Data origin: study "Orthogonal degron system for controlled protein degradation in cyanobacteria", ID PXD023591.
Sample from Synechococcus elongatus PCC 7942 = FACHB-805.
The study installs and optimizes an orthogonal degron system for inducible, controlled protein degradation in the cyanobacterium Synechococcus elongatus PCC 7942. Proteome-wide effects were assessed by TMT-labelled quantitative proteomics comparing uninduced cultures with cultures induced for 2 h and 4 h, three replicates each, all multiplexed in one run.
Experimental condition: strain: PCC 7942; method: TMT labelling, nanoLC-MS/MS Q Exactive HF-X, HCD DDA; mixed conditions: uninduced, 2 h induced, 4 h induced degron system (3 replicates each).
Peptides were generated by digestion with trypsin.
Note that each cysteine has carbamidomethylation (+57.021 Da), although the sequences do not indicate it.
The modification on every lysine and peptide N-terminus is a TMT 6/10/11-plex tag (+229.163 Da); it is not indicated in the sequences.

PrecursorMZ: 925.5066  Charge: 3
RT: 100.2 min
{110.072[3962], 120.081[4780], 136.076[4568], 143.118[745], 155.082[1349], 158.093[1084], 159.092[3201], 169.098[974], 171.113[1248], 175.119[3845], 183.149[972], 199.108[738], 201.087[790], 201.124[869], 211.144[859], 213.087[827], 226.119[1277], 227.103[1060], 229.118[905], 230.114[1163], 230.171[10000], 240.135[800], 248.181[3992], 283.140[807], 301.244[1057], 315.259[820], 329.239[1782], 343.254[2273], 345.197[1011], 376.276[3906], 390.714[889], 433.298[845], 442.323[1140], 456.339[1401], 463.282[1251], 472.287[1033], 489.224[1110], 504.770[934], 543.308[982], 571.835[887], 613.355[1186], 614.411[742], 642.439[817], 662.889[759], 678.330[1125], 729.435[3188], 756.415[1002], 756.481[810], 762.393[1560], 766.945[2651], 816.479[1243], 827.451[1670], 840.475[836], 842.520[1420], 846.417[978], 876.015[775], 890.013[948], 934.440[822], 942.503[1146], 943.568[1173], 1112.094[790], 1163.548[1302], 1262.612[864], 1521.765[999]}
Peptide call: TLGIDITQATVAVVGATGDIGSAVCR, 90%
Modified residues: only the fixed ones | Molecular formula: C115[13C]4H205N32[15N]O40S | Monoisotopic mass: 2773.4847 Da | Error: +4.8 ppm | Explained intensity: 26% | Cleavages seen: 9 of 25 | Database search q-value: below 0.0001 | Order not fixed by the main ion series: T1-I4, Q8-V13, G15-T17, G18-D19, I20-C25
Marked peaks: 158.09 = y(1)-NH3 | 175.12 = y(1) | 230.17 = whole tag | 614.41 = b(4) | 729.44 = b(5) | 762.39 = y(7) | 842.52 = b(6) | 934.44 = y(9) | 943.57 = b(7) | 1163.55 = y(12) | 1262.61 = y(13)